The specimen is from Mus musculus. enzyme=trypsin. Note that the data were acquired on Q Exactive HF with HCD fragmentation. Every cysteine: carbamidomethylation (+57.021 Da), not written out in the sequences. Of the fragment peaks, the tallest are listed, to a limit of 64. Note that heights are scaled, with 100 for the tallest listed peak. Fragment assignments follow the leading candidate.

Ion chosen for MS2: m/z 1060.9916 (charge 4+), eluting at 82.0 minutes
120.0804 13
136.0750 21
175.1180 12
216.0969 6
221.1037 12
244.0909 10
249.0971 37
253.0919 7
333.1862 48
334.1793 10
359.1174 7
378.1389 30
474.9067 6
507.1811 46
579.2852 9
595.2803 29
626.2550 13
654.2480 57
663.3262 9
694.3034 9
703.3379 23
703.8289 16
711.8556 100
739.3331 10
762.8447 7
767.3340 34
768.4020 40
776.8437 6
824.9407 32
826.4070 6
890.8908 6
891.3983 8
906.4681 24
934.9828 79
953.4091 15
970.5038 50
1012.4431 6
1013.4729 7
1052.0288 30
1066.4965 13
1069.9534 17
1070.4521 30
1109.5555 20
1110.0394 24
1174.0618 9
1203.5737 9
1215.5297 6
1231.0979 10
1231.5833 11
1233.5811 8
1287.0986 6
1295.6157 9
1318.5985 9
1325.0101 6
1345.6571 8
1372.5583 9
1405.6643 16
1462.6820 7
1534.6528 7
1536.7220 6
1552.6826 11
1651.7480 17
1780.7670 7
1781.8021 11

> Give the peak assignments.
- y13^2, 711.8556
- y17^2, 934.9828
- b5, 654.2480
- y18^2, 970.5038
- y3, 333.1862
- b4, 507.1811
- y14^2, 768.4020
- b2, 249.0971
- b6, 767.3340
- y15^2, 824.9407
- b3, 378.1389
- y19^2, 1052.0288
- b17^2 isotope, 1070.4521
- y5, 595.2803
- y16^2, 906.4681
- y13-NH3^2, 703.3379
- Imm-Y, 136.0750
- y20^2, 1109.5555
- b13, 1651.7480
- b17^2, 1069.9534
- y13-NH3, 1405.6643
- b7, 953.4091
- b8, 1066.4965
- a5, 626.2550
- Imm-F, 120.0804
- y1, 175.1180
- a2, 221.1037
- b12, 1552.6826
- int. EN, 244.0909
- a6, 739.3331
- y22^2, 1231.0979
- y12^2, 663.3262
- y10^2, 579.2852
- y23^2, 1295.6157
- b11-H2O^2, 694.3034
- y21^2, 1174.0618
- b14^2 isotope, 891.3983
- b14, 1780.7670
- b12-H2O, 1534.6528
- y27^3, 1013.4729
- int. HD, 253.0919
- int. NED, 359.1174
- b16^2, 1012.4431
- y23-NH3^2, 1287.0986
- b12^2, 776.8437
- y13^3, 474.9067
- y4-NH3^2, 216.0969
- b14^2, 890.8908

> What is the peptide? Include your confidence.
[Gln->pyro-Glu]-QHEEFIWLHDSFVENEDYAGYIIPPAPPRPDFDASR (0.99)

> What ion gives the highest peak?
The ion y13^2 gives the peak at m/z 711.8556; it corresponds to the last 13 residues (PPAPPRPDFDASR), charge 2+.

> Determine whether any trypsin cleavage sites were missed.
Missed sites: 0.

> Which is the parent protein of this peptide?
Sorting nexin-6 (Snx6, Q6P8X1), residues 69 to 104.

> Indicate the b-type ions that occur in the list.
b2, b3, b4, b5, b6, b7, b8, b12, b13, b14, b16 and b17.